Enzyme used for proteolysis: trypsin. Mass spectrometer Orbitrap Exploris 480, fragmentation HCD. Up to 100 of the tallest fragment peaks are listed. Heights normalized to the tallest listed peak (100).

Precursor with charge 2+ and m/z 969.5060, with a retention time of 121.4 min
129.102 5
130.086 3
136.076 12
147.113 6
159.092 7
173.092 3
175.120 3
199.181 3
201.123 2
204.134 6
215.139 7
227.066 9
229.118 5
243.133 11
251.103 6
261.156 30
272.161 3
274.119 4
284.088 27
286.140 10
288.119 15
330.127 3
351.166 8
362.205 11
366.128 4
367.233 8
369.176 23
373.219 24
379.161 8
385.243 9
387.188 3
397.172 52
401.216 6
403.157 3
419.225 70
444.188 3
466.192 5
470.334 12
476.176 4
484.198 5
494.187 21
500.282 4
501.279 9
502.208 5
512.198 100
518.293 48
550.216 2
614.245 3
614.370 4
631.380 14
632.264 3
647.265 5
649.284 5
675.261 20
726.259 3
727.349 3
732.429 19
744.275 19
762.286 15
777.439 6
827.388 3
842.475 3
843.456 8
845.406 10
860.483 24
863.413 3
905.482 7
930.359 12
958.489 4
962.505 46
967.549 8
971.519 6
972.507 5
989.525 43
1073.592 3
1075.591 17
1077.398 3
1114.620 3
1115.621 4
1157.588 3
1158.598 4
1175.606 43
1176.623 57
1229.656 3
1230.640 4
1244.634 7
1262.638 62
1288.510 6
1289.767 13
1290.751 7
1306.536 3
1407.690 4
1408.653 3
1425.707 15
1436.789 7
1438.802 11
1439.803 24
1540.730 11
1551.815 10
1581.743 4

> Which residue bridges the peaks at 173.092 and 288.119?
The observed gap, 115.027, agrees with the residue mass of aspartate (D), 115.027.

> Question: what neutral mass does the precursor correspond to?
Applying (m/z − 1.00728) × 2 yields 1936.997 Da.

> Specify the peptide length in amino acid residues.
It has 17 residues.

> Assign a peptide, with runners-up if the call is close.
{"TADVDFLTIGQYLQPTR": "99%"}

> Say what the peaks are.
ion	m/z
y1	175.12
y3	373.22
y4	501.28
y7	905.48
y8	962.51
y9	1075.59
y12	1436.79
y13	1551.82
b2	173.09
b3	288.12
b4	387.19
b5	502.21
b6	649.28
b8	863.41
b4-H2O	369.18
b5-H2O	484.20
b8-H2O	845.41
b9-H2O	958.49
int. TIG	272.16
int. ADV	286.14
int. DVD	330.13
int. FLT	362.21
int. LTIG	385.24
imm. Y	136.08

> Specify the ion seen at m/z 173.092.
m/z: 173.092 | Ion: b2 | Description: the first 2 residues (TA), charge 1+